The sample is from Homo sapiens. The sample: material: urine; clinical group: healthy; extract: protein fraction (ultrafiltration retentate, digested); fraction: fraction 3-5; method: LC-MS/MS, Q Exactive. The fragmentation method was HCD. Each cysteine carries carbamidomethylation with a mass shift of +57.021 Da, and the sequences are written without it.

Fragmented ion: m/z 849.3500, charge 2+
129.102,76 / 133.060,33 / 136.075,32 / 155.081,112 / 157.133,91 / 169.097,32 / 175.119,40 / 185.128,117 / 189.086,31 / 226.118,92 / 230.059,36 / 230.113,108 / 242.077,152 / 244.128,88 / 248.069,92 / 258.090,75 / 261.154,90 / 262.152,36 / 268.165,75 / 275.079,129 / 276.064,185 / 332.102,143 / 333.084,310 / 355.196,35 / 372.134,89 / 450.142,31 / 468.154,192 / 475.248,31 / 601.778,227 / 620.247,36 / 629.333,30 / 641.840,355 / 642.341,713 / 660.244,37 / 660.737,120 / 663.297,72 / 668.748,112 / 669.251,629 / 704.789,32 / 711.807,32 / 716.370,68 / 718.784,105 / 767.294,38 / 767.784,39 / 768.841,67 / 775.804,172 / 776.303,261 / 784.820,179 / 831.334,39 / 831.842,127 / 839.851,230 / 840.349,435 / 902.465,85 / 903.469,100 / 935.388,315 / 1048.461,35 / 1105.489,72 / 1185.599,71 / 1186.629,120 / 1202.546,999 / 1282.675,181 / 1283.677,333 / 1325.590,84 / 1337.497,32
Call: N[+0.9840]CGYPGISPEECASR - 99%
Calculated monoisotopic mass: 1696.6821 Da; Precursor mass error: +2.0 ppm; Matched intensity: 32%; Bond coverage: 8 of 14; Protein: Trefoil factor 2 (TFF2, Q03403); Protein positions: 90-104; Organism: Homo sapiens; Measured neutral mass: 1696.685 Da
Ions assigned:
175.119  y1 +R
262.152  y2 +S
935.388  y8
1048.461  y9 +I
1105.489  y10 +G
1202.546  y11 +P
601.778  y11 2+
711.807  y13 2+ +GY
276.064  b2 +N[+0.9840]C
333.084  b3 +G
831.334  y7-NH3
248.069  a2
840.349  p-H2O 2+
268.165  internal PGI
355.196  internal PGIS
136.075  immonium Y